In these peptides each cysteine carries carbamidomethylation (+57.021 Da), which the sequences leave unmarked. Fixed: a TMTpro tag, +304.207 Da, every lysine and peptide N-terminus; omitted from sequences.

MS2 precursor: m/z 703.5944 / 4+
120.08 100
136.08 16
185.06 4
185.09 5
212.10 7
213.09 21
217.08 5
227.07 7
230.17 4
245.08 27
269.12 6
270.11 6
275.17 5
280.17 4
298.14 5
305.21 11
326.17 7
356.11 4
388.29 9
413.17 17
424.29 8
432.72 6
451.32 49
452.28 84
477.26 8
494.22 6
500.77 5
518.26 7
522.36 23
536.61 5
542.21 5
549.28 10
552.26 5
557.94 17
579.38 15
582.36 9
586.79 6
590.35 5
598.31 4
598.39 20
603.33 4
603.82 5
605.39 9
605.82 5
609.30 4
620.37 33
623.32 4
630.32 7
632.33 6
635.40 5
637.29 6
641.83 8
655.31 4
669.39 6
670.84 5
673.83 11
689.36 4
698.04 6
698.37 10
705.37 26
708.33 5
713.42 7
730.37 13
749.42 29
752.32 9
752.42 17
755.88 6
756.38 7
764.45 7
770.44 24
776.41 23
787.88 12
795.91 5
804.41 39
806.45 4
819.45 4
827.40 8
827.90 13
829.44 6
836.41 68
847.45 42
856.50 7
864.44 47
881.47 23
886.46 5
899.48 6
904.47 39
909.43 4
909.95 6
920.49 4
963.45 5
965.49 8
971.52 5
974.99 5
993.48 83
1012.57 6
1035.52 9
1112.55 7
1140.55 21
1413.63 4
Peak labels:
- y1 +K, 451.32
- y2 +A, 522.36
- y3 +M[Oxidation], 669.39
- y4 +H, 806.45
- y5 +N, 920.49
- y6 +N[Deamidated], 1035.52
- y6(2+), 518.26
- y7(2+) +H, 586.79
- y8(2+) +S, 630.32
- y9(2+) +S, 673.83
- y10(2+) +L, 730.37
- y11(2+) +D, 787.88
- y12(2+) +P, 836.41
- y12(3+), 557.94
- y13(2+) +F, 909.95
- b1 +F, 452.28
- b3 +PA, 620.37
- b4 +E, 749.42
- b5 +D, 864.44
- b6 +E, 993.48
- b7 +F, 1140.55
- y3-CH4SO, 605.39
- y5-CH4SO, 856.50
- y6-CH4SO, 971.52
- y8-CH4SO(2+), 598.31
- y9-CH4SO(2+), 641.83
- y10-CH4SO(2+), 698.37
- y11-CH4SO(2+), 755.88
- y12-CH4SO(2+), 804.41
- y12-H2O(2+), 827.40
- y12-NH3(2+), 827.90
- a1, 424.29
- a6, 965.49
- a7, 1112.55
- internal-PD-CO, 185.09
- internal-PD, 213.09
- internal-ED-CO, 217.08
- internal-ED-H2O, 227.07
- internal-ED, 245.08
- internal-PAE, 298.14
- internal-PDL, 326.17
- internal-PAED, 413.17
- internal-PAEDE, 542.21
- internal-PDLSSH, 637.29
- imm F, 120.08
- tag ion, 305.21
- y11-CH4SO(2+) 13C, 756.38
Likeliest peptide: FPAEDEFPDLSSHN[Deamidated]NHM[Oxidation]AK (confidence 90%) or FPAEDEFPDLSSHNN[Deamidated]HM[Oxidation]AK (confidence 5%)
Modifications: deamidation on N14 and oxidation on M17 | From protein: Creatine kinase B-type (Ckb, Q04447) | Position in protein: 14-32 | Taxon: Mus musculus | Measured neutral mass: 2810.348 Da | Stretches of unproven order: P2-A3

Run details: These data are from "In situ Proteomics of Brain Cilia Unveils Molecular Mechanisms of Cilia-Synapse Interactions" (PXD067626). The sample under study is from Mus musculus. Sample conditions: extract: streptavidin-enriched biotinylated proteins; fraction: fraction 4. Peptides were generated by digestion with trypsin. Peptide fragmentation: HCD.